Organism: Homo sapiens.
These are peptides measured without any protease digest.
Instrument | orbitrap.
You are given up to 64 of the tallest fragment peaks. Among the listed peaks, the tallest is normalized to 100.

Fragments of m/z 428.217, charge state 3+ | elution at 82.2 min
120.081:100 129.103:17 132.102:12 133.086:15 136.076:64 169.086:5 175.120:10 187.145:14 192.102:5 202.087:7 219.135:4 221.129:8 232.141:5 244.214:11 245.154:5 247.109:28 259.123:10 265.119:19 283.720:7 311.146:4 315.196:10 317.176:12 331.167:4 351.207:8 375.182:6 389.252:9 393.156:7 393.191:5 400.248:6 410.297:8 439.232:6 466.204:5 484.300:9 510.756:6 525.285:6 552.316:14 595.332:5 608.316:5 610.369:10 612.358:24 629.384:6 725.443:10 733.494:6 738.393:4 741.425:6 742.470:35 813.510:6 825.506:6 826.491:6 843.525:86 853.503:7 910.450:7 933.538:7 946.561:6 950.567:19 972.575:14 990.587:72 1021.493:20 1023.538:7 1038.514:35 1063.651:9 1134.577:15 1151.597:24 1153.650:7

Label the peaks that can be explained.
132.102 = y1, 389.252 = y3, 552.316 = y4, 738.393 = y5, 1023.538 = y7, 1151.597 = y8, 1134.577 = y8-NH3, 136.076 = imm Y

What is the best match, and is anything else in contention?
MQREWYTRI (firm, 99%)

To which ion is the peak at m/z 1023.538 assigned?
The signal at m/z 1023.538 corresponds to y7, namely the last 7 residues (REWYTRI), charge 1+.